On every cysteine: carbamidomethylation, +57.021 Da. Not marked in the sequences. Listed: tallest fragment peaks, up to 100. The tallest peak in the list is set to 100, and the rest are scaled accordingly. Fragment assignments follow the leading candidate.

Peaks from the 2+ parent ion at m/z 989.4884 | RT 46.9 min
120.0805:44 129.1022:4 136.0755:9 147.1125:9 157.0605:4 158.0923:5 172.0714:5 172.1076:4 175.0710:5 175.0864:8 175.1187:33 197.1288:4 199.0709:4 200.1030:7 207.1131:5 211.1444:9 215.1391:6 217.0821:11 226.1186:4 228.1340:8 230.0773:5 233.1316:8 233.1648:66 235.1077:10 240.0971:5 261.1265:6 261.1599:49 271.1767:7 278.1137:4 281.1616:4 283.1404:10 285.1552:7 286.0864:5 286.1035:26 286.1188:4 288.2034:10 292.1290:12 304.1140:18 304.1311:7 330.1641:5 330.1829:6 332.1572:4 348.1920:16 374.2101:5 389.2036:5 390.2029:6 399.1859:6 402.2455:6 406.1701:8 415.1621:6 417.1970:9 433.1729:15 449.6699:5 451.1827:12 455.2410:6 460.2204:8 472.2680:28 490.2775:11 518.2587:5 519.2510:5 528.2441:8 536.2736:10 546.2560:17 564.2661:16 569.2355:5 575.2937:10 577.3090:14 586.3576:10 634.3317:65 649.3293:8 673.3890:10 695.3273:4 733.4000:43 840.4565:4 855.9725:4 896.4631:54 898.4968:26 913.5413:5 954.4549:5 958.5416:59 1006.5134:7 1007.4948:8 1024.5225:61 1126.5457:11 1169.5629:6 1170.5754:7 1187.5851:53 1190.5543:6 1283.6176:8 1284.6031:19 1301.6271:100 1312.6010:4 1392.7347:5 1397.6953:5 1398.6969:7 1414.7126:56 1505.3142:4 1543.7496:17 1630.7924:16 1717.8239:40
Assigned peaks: 175.1187 (y1 +R), 288.2034 (y2 +L), 490.2775 (y3 +W[Oxidation]), 577.3090 (y4 +S), 634.3317 (y5 +G), 733.4000 (y6 +V), 896.4631 (y7 +Y), 1024.5225 (y8 +Q), 1187.5851 (y9 +Y), 1301.6271 (y10 +N), 1414.7126 (y11 +I), 1543.7496 (y12 +E), 1630.7924 (y13 +S), 1717.8239 (y14 +S), 261.1599 (b2 +IF), 348.1920 (b3 +S), 564.2661 (b5 +SE), 954.4549 (b8 +INY), 158.0923 (y1-NH3), 271.1767 (y2-NH3), 472.2680 (y3-H2O), 1006.5134 (y8-H2O), 1007.4948 (y8-NH3), 1283.6176 (y10-H2O), 1284.6031 (y10-NH3), 1397.6953 (y11-NH3), 330.1829 (b3-H2O), 546.2560 (b5-H2O), 233.1648 (a2), 536.2736 (a5), 157.0605 (int SS-H2O), 175.0710 (int SS), 199.0709 (int SE-H2O), 207.1131 (int FS-CO), 217.0821 (int SE), 228.1340 (int IN), 235.1077 (int FS), 278.1137 (int NY), 286.1035 (int SSE-H2O), 292.1290 (int YQ), 304.1140 (int SSE), 330.1641 (int SEI), 406.1701 (int NYQ), 417.1970 (int SSEI), 451.1827 (int FSSE), 460.2204 (int GSW[Oxidation]L), 569.2355 (int NYQY), 120.0805 (F immonium), 136.0755 (Y immonium), 1398.6969 (y11-NH3 M+1)
Best match: IFSSEINYQYVGSW[Oxidation]LR (fairly high, 90%)
Monoisotopic mass: 1976.9632 Da; Precursor error: -0.5 ppm; Intensity explained: 73%; Cleavages seen: 14 of 15; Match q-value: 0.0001; Measured neutral mass: 1976.962 Da

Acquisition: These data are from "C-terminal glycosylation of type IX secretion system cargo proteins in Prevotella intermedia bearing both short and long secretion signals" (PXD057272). Species sampled: Prevotella intermedia ATCC 25611 = DSM 20706. Sample details: strain: ATCC 25611; medium: brain-heart infusion and tryptic soy broth with hemin, vitamin K and cysteine; time: 24 h growth. Digestion enzyme: trypsin. Measurements were performed with Orbitrap Fusion Lumos as the instrument.